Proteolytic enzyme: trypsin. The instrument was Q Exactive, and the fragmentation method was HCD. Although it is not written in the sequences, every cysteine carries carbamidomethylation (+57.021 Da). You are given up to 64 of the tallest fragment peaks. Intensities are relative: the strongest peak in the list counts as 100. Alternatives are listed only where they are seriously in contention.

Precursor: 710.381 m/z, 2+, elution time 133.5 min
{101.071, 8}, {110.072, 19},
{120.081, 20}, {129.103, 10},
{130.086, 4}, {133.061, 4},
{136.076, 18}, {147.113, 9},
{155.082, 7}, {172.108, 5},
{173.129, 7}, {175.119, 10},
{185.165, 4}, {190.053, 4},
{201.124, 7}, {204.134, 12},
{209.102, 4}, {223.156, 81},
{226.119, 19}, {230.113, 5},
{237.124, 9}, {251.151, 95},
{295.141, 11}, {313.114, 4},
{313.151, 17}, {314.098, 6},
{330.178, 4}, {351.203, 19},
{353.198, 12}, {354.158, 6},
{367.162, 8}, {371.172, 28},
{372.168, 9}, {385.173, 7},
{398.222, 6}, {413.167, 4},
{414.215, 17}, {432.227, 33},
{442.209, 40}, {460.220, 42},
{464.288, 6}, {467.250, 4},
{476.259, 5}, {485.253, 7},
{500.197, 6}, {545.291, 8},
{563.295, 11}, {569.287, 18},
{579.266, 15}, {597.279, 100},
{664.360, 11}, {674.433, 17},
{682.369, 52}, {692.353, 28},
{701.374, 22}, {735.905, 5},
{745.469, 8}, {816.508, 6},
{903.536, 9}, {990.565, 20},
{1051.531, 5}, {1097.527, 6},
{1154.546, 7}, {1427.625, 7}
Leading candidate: QDSVSSAAPLLFGK (99%)
Modifications: none; Calculated mass: 1418.7405 Da; Bond coverage: 9 of 13; Observed mass: 1418.747 Da; Stretches of unproven order: Q1-V4, P9-L10
Ion assignments: y1 at 147.113, y2 at 204.134, y3 at 351.203, y4 at 464.288, y6 at 674.433, y7 at 745.469, y8 at 816.508, y9 at 903.536, y10 at 990.565, y1-H2O at 129.103, y1-NH3 at 130.086, b3-H2O at 313.114, b3-NH3 at 314.098, b4-NH3 at 413.167, b5-NH3 at 500.197, b11-H2O at 1051.531, a1 at 101.071, parent-H2O++ at 701.374, immonium F at 120.081